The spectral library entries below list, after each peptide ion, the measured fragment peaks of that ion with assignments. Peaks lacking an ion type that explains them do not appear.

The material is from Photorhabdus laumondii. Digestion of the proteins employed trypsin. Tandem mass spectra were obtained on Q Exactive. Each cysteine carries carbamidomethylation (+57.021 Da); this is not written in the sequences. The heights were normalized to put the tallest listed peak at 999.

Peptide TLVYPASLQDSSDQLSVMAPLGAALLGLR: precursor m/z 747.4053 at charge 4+
211.144	74	internal PL
215.139	440	b2
242.150	30	internal LQ
244.093	76	internal QD
256.130	30	internal PAS
268.166	66	internal PLG
282.181	32	internal APL
314.208	431	b3
318.148	53	internal SVM
331.124	31	internal QDS
339.203	67	internal APLG
345.225	219	y3
357.177	28	internal LQD
389.185	29	internal SVMA
410.240	49	internal PLGAA
444.209	29	internal SLQD
449.276	78	a4
458.309	185	y4
477.271	189	b4
490.816	337	y10++
497.271	63	internal PASLQ
526.335	55	y11++
571.393	154	y5
612.301	114	internal PASLQD
642.431	161	y6
645.364	45	b6
713.466	124	y7
732.395	96	b7
770.489	546	y8
827.470	29	b8-H2O
845.481	51	b8
883.570	146	y9
973.534	44	b9
980.626	999	y10
1051.664	228	y11
1182.705	210	y12
1281.773	46	y13
1368.804	83	y14
1505.708	33	b14
Confidence: 99%

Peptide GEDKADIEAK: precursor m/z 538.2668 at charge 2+
84.045	55	imm(E-H2O)
84.082	434	imm(K-NH3)
86.097	111	imm(L/I)
102.056	152	imm(E)
129.103	999	y1-H2O
130.087	250	y1-NH3
147.113	492	y1
159.077	283	a2
187.071	272	b2
200.139	64	y2-H2O
201.124	36	y2-NH3
218.150	837	y2
244.130	193	internal DK
302.098	44	b3
329.181	58	y3-H2O
347.192	125	y3
379.211	57	y7-NH3++
387.723	158	y7++
429.199	54	internal ADIE
436.235	47	y8-H2O++
445.236	448	y8++
460.277	198	y4
483.221	44	b5-H2O
500.752	44	y9-H2O++
501.233	54	b5
529.263	40	precursor-H2O++
529.761	59	precursor-NH3++
575.305	119	y5
616.260	173	b6
646.343	512	y6
729.341	63	b7
774.437	138	y7
840.368	51	b8-H2O
858.391	131	b8
889.462	150	y8
929.428	50	b9
Confidence: 99%

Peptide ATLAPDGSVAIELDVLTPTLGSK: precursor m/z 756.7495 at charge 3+
173.093	131	b2
187.108	97	internal SV
197.129	65	internal TL-H2O
213.087	76	internal PD
215.139	133	internal TL
225.124	66	internal IE-H2O
229.119	88	internal LD
243.134	102	internal IE
268.166	745	b3-H2O
270.110	78	internal PDG
286.176	345	b3
291.167	175	y3
329.219	91	a4
340.152	107	internal ELD-H2O
357.145	80	internal PDGS
357.214	336	b4
358.163	114	internal ELD
404.251	158	y4
456.203	75	internal PDGSV
527.247	235	internal PDGSVA
584.341	73	y6-H2O
602.352	999	y6
685.393	74	y7-H2O
703.400	958	y7
794.404	122	b9-H2O
798.475	82	y8-H2O
812.415	118	b9
816.485	793	y8
865.443	136	b10-H2O
883.454	244	b10
915.553	242	y9
978.525	89	b11-H2O
996.537	127	b11
1012.563	66	y10-H2O
1030.580	440	y10
1125.586	135	b12
1143.664	171	y11
1272.710	164	y12
1353.696	98	b14
1456.832	73	y14
Confidence: 99%

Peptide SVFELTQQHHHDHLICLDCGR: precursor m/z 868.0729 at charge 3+
187.108	543	b2
230.114	557	internal TQ
249.123	119	internal FE-CO
277.118	460	internal FE
334.176	354	b3
392.171	663	y3
463.218	368	b4
507.199	107	y4
572.273	209	y9++
698.317	192	y11++
730.338	189	b12++
757.016	114	y18+++
766.846	349	y12++
780.313	522	y6
798.869	260	b13++
806.041	737	y19+++
835.375	360	y13++
855.409	147	b14++
862.069	192	precursor-H2O+++
862.402	366	precursor-NH3+++
890.897	223	y14-NH3++
893.397	619	y7
899.409	158	y14++
911.953	108	b15++
954.924	271	y15-NH3++
963.432	207	y15++
1005.453	175	y16-NH3++
1006.479	316	y8
1013.961	999	y16++
1106.028	141	b18++
1106.526	216	b18++ M+1
1126.019	113	y18-H2O++
1126.513	215	y9-NH3
1135.022	471	y18++
1143.541	407	y9
1200.047	139	y19-NH3++
1208.565	703	y19++
1258.565	184	y10
1395.630	199	y11
1459.670	121	b12
1532.689	111	y12
Confidence: 99%

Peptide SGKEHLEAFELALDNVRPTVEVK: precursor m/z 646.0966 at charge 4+
185.129	90	internal LA
191.118	164	internal AF-CO
215.139	140	internal LE-CO
219.113	123	internal AF
243.134	118	internal LE
246.181	521	y2
249.123	96	internal FE-CO
277.119	189	internal FE
314.171	80	internal LEA
326.674	133	b6++
348.156	81	internal EAF
391.196	354	b7++
426.715	431	b8++
500.249	227	b9++
511.262	78	a5
521.312	134	y9++
539.258	327	b5
555.767	74	b10-H2O++
564.770	363	b10++
578.820	232	y10++
621.311	176	b11++
635.362	497	y11++
652.341	177	b6
656.830	112	b12++
670.881	999	y12++
727.424	890	y13++
781.383	173	b7
782.939	126	y14-H2O++
791.945	505	y14++
852.422	343	b8
865.479	242	y15++
900.998	170	y16++
965.521	85	y17++
999.490	165	b9
1128.533	275	b10
1156.635	128	y10
1269.720	75	y11
1340.751	82	y12
Confidence: 99%